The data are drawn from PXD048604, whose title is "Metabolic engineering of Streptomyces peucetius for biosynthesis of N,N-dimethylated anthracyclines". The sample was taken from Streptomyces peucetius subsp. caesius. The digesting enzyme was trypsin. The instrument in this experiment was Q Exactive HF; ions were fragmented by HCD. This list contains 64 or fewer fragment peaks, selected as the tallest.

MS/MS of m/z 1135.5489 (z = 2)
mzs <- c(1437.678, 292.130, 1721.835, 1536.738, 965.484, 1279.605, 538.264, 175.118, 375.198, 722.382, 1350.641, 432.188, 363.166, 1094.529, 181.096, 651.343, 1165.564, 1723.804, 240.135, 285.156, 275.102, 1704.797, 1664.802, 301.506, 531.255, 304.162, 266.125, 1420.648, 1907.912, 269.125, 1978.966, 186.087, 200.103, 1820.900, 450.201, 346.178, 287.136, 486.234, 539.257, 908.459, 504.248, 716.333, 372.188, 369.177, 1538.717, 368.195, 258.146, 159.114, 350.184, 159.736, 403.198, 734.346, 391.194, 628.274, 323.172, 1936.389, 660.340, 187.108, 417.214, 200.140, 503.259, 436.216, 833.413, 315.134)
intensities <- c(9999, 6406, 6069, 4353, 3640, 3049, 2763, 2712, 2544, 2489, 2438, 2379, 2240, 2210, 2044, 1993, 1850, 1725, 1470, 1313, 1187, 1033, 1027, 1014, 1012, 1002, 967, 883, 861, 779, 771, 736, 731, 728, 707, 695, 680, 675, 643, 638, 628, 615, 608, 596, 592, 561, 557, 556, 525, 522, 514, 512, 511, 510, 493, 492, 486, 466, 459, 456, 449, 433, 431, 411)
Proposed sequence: YQASVGQVSANAEGWALYAER
Chance of being right: 99%
Modified residues: none
Calculated mass: 2269.0764 Da
Bond coverage: 19 of 20
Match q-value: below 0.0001
From protein: DUF885 domain-containing protein (OGH68_04940, A0ABY6I1W2)
Residues whose order the peaks leave open: Y1-Q2
Peaks accounted for:
175.118: y1
304.162: y2
375.198: y3
538.264: y4
651.343: y5
722.382: y6
908.459: y7
965.484: y8
1094.529: y9
1165.564: y10
1279.605: y11
1350.641: y12
1437.678: y13
1536.738: y14
1664.802: y15
1721.835: y16
1820.900: y17
1907.912: y18
1978.966: y19
292.130: b2
363.166: b3
450.201: b4
734.346: b7
833.413: b8
287.136: y2-17
1420.648: y13-17
1704.797: y16-17
275.102: b2-17
432.188: b4-18
531.255: b5-18
716.333: b7-18
159.114: internal-SV-28
186.087: internal-GQ
187.108: internal-SV
200.103: internal-QA
240.135: internal-ASV-18
258.146: internal-ASV
285.156: internal-VGQ
372.188: internal-SVGQ